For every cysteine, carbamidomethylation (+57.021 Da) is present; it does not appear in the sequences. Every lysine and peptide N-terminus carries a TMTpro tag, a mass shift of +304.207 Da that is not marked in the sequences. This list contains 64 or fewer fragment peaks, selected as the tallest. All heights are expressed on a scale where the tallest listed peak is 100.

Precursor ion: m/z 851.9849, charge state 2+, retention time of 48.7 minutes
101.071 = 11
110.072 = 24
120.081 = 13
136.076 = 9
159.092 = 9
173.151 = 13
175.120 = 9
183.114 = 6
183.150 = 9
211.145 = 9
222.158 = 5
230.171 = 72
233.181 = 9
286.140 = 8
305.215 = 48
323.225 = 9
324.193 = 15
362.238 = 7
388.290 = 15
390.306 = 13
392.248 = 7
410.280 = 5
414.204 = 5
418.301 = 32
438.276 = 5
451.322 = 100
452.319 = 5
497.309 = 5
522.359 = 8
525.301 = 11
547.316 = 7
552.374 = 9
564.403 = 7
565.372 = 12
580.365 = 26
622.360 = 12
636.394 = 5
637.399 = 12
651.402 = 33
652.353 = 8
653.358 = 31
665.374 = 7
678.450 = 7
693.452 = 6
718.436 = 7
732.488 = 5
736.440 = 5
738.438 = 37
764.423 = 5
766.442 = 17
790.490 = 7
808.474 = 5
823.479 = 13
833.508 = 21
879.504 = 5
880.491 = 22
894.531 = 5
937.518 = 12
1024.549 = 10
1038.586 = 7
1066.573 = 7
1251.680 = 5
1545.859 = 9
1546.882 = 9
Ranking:
  GYQINWWK (very high)
Error: +3.8 ppm; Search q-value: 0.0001; Species: Mus musculus; Residues whose order the peaks leave open: none
Labelled peaks:
y1	451.322
y2	637.399
y3	823.479
y4	937.518
b1	362.238
b2	525.301
b3	653.358
b4	766.442
b5	880.491
b6	1066.573
a2	497.309
imm Q	101.071
imm Y	136.076
imm W	159.092
tag ion	305.215

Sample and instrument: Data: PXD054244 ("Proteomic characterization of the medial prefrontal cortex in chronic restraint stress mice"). The sample analysed here came from Mus musculus. Experimental condition: material: medial prefrontal cortex. The digestion used trypsin. MS used: Orbitrap Fusion Lumos.